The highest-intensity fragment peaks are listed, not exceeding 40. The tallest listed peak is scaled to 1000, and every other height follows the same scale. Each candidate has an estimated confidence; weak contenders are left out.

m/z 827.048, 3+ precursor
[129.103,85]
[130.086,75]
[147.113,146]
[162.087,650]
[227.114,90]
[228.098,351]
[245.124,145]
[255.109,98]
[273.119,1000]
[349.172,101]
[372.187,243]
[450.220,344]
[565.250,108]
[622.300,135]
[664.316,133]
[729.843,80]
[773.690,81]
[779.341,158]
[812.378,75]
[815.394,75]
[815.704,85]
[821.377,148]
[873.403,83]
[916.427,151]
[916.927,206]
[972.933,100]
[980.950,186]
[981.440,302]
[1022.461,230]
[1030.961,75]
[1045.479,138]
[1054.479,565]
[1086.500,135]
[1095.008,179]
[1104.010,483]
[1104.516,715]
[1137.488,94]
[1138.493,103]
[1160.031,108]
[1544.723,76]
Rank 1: [Carbamidomethyl]-SQVFESTRHNVDKDDVDTSDK
Conf.: likely
Peaks accounted for:
129.103 → y1-H2O
130.086 → y1-NH3
147.113 → y1
245.124 → a2
255.109 → b2-H2O
273.119 → b2
349.172 → y3
372.187 → b3
450.220 → y4
565.250 → y5
622.300 → b10^2
664.316 → y6
779.341 → y7
821.377 → precursor-NH3^3
916.427 → y16^2
916.927 → y16^2 13C
980.950 → y17^2
1022.461 → y9
1045.479 → y18-H2O^2
1054.479 → y18^2
1095.008 → y19-H2O^2
1104.010 → y19^2
1104.516 → y19^2 13C
1137.488 → y10
1138.493 → y10 13C

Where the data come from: The material is from Trichoplusia ni. Protease for the digest: trypsin. The peptide ions were fragmented by HCD; the mass spectrometer was Orbitrap Exploris 480.